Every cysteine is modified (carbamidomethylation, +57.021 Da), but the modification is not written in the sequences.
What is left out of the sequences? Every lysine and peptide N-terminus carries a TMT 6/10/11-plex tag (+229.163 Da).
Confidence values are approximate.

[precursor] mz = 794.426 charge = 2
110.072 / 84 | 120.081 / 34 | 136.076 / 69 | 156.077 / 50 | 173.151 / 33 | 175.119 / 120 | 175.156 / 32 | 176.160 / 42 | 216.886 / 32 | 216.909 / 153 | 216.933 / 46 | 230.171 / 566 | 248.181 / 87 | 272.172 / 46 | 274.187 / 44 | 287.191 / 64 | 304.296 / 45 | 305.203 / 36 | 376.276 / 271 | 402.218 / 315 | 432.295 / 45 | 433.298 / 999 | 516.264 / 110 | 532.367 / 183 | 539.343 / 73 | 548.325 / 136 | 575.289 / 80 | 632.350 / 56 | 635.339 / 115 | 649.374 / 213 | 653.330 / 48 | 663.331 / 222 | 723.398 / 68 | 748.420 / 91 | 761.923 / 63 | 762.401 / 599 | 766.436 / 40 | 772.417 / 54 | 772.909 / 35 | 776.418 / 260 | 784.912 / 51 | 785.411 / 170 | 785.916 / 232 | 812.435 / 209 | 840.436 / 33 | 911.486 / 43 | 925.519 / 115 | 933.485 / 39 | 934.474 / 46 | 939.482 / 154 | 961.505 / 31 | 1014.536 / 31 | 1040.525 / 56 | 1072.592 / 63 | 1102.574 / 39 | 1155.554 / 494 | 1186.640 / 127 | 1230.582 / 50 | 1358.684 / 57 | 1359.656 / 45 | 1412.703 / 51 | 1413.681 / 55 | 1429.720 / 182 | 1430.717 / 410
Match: GDNFLYTN[+0.9840]GK
Confidence in the match: 0.99
Modifications: deamidation on N8
Calculated monoisotopic mass: 1586.8346 Da
Bonds covered: 9 of 9
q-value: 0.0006
Protein's organism: Rattus norvegicus
Observed mass: 1586.837 Da
Order not fixed by the main ion series: none
Explained peaks: 376.276 (y1); 433.298 (y2); 548.325 (y3); 649.374 (y4); 812.435 (y5); 925.519 (y6); 1072.592 (y7); 1186.640 (y8); 287.191 (b1); 402.218 (b2); 516.264 (b3); 663.331 (b4); 776.418 (b5); 939.482 (b6); 1040.525 (b7); 1155.554 (b8); 632.350 (y4-NH3); 635.339 (a4); 748.420 (a5); 911.486 (a6); 785.411 (parent-H2O^2+); 785.916 (parent-NH3^2+); 120.081 (immonium F); 136.076 (immonium Y); 230.171 (intact tag)

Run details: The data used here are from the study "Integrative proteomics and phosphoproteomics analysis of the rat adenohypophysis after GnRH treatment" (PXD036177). Derived from Rattus norvegicus. Sample conditions: material: adenohypophysis; multiplexed conditions: negative control and GnRH (gonadorelin) treated. Peptides were generated by digestion with trypsin. Acquisition details: instrument Q Exactive HF, fragmentation HCD.